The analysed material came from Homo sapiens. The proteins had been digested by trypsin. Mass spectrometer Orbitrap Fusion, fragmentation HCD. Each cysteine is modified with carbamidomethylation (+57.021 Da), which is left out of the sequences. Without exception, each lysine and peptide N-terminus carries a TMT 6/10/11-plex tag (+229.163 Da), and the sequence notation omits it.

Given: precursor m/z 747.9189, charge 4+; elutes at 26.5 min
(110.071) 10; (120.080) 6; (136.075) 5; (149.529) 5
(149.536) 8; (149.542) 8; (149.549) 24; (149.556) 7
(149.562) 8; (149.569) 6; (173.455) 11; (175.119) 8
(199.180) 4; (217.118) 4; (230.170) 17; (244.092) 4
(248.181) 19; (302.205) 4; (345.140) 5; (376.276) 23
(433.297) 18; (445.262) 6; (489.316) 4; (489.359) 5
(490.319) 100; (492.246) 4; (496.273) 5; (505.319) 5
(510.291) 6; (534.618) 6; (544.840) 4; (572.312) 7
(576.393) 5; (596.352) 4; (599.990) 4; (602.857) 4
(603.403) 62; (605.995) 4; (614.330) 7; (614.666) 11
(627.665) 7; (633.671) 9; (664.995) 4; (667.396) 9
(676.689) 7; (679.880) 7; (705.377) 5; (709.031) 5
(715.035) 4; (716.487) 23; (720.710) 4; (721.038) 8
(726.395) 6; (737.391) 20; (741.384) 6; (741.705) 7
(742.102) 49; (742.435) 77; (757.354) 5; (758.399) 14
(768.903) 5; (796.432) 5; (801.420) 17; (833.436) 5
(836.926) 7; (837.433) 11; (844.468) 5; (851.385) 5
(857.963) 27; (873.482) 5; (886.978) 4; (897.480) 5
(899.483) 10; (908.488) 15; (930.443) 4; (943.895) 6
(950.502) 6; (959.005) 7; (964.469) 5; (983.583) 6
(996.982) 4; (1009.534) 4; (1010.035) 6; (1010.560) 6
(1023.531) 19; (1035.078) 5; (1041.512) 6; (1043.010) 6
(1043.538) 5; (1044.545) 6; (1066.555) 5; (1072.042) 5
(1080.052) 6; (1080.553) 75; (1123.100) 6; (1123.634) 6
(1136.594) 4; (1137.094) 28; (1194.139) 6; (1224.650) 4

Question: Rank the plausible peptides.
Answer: HEFQETKDQLTTENIILGGK (0.99)

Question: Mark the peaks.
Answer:
376.276,y1
433.297,y2
490.319,y3
603.403,y4
302.205,y4 2+
716.487,y5
496.273,b2
679.880,b7 2+
737.391,b8 2+
801.420,b9 2+
534.618,b9 3+
857.963,b10 2+
572.312,b10 3+
908.488,b11 2+
605.995,b11 3+
959.005,b12 2+
1023.531,b13 2+
1080.553,b14 2+
720.710,b14 3+
1137.094,b15 2+
758.399,b15 3+
492.246,b6-H2O 2+
899.483,b11-H2O 2+
950.502,b12-NH3 2+
1072.042,b14-NH3 2+
244.092,internal DQ
345.140,internal TEN
110.071,imm. H
120.080,imm. F
230.170,intact tag
721.038,b14 3+ 13C

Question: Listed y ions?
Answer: y1, y2, y3, y4 and y5.

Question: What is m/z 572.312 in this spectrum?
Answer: Ion: b10 3+. m/z: 572.312. Corresponds to the first 10 residues (HEFQETKDQL), charge 3+.

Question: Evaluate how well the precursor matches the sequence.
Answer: Using the theoretical m/z of 747.9207, one obtains an error of -2.4 ppm.

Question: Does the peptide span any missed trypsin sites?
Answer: 1, C-terminal to K7.